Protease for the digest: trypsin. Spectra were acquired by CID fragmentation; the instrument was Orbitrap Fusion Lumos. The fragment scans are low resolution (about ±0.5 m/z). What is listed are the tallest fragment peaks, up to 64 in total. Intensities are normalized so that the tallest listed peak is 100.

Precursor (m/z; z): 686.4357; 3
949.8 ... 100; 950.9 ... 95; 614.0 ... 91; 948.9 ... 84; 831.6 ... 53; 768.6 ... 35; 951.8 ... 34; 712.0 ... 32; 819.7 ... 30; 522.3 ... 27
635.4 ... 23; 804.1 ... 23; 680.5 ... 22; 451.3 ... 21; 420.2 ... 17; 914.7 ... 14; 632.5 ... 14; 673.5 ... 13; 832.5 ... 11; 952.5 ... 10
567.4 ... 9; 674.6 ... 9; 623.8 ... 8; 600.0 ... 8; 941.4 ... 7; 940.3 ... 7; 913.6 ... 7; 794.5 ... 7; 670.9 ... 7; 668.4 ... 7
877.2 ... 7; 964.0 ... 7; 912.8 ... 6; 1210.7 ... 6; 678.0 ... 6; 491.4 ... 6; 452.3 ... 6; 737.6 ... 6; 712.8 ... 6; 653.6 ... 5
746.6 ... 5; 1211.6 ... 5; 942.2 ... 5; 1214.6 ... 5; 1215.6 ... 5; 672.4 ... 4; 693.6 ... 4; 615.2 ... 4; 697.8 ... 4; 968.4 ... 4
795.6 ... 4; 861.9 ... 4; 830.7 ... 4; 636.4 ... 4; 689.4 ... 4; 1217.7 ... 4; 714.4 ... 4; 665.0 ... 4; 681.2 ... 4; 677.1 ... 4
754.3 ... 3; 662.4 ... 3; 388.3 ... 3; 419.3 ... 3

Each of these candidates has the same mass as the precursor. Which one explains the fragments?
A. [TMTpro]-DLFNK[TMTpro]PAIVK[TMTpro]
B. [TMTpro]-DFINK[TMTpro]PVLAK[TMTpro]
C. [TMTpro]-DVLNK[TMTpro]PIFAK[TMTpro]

The peptide is [TMTpro]-DFINK[TMTpro]PVLAK[TMTpro] (B). Matched ions (b and y): 13 for A, 16 for B and 8 for C.

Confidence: 0.99
Fragment ions: 614.0 b5^2+, 831.6 y5, 768.6 b8^2+, 712.0 b7^2+, 819.7 y9^2+, 522.3 y2, 635.4 y3, 804.1 b9^2+, 451.3 y1, 420.2 b1, 632.5 y6^2+, 832.5 y5 isotope, 567.4 b2, 794.5 b4, 452.3 y1 isotope, 795.6 b4 isotope, 636.4 y3 isotope, 689.4 y7^2+